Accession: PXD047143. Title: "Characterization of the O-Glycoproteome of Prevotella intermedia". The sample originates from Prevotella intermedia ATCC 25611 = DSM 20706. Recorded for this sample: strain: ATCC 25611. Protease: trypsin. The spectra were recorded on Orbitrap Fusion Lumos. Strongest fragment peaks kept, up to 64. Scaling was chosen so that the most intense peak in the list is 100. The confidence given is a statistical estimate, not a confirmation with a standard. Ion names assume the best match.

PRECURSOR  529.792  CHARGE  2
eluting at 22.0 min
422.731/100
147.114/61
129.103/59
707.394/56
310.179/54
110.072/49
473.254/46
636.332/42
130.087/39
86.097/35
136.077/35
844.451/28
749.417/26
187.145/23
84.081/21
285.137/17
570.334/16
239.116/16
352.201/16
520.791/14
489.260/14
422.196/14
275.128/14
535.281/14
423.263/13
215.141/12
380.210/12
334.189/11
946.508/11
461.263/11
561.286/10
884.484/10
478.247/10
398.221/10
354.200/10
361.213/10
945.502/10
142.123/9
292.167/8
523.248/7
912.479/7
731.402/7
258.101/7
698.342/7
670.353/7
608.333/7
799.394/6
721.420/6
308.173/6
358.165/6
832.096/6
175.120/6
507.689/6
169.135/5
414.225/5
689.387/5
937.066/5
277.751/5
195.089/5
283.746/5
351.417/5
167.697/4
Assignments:
147.114 y1
310.179 y2
423.263 y3
570.334 y4
707.394 y5
354.200 y5²⁺
844.451 y6
422.731 y6²⁺
945.502 y7
473.254 y7²⁺
215.141 b2
352.201 b3
489.260 b4
636.332 b5
749.417 b6
912.479 b7
129.103 y1-H2O
130.087 y1-NH3
292.167 y2-H2O
334.189 b3-H2O
731.402 b6-H2O
187.145 a2
461.263 a4
608.333 a5
721.420 a6
884.484 a7
520.791 precursor-H2O²⁺
239.116 internal TH
275.128 internal HH
285.137 internal HF
398.221 internal HFI
422.196 internal HHF
523.248 internal THHF
535.281 internal HHFI
561.286 internal HFIY
84.081 K-NH3 immonium
86.097 L/I immonium
110.072 H immonium
136.077 Y immonium
946.508 y7 isotope
Interpretation: LTHHFIYK
ID confidence: 0.99
Other candidates: none in contention
PTMs: none; Calculated mass: 1057.5709 Da; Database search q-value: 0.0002; Observed mass: 1057.569 Da; Termini: one end was not made by the enzyme; Stretches of unproven order: none